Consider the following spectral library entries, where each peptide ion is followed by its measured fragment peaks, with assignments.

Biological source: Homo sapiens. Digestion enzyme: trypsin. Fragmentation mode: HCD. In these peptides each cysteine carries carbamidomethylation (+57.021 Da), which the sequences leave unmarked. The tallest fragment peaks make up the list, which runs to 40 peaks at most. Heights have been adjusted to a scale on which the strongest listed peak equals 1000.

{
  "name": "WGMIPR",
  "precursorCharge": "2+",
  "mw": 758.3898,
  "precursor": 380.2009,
  "productMz": [129.102, 130.065, 132.081, 144.081, 158.092, 159.065, 159.091, 170.060, 175.119, 190.068, 199.086, 217.097, 227.081, 234.650, 244.108, 244.165, 255.145, 272.171, 275.085, 282.123, 310.119, 330.126, 345.223, 347.687, 358.121, 368.229, 371.688, 384.235, 385.255, 395.239, 443.211, 460.249, 468.293, 497.772, 516.296, 525.314, 573.317, 583.298, 595.376, 628.322],
  "int": [18, 127, 165, 23, 17, 21, 525, 661, 113, 117, 91, 19, 201, 23, 70, 63, 212, 277, 17, 37, 31, 21, 17, 85, 52, 24, 514, 32, 203, 52, 18, 20, 28, 19, 274, 108, 1000, 18, 20, 110],
  "label": ["", "", "", "", "y1-17", "", "immonium W", "", "y1", "", "", "", "", "", "b2", "", "y2-17", "y2", "", "", "", "", "", "", "", "y3-17", "precursor-17^2", "", "y3", "", "", "", "", "", "y4", "", "y5", "", "", ""]
}
Estimated probability: 0.99

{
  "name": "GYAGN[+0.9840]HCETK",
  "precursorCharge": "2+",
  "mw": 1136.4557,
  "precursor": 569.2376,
  "productMz": [110.072, 112.087, 129.102, 129.113, 130.087, 136.076, 147.113, 175.119, 193.097, 221.092, 248.160, 266.125, 279.078, 292.130, 303.145, 337.649, 375.189, 395.164, 402.247, 403.185, 423.675, 450.188, 453.730, 459.192, 475.723, 537.234, 560.748, 572.352, 599.186, 670.224, 674.292, 745.331, 750.346, 771.286, 789.319, 828.332, 832.359, 846.340, 899.368, 917.379],
  "int": [157, 107, 182, 79, 114, 439, 173, 46, 1000, 480, 148, 87, 39, 65, 175, 45, 78, 65, 52, 63, 140, 53, 198, 179, 155, 198, 45, 46, 47, 53, 263, 79, 48, 45, 120, 67, 58, 272, 70, 310],
  "label": ["immonium H", "", "y1-18", "", "y1-17", "immonium Y", "y1", "", "a2", "b2", "y2", "", "", "b3", "", "y5^2", "", "y6^2", "", "", "y7^2", "y8-18^2", "", "y8^2", "", "y4", "", "", "", "", "y5", "", "", "", "y6", "y7-18", "", "y7", "y8-18", "y8"]
}
Estimated probability: 0.99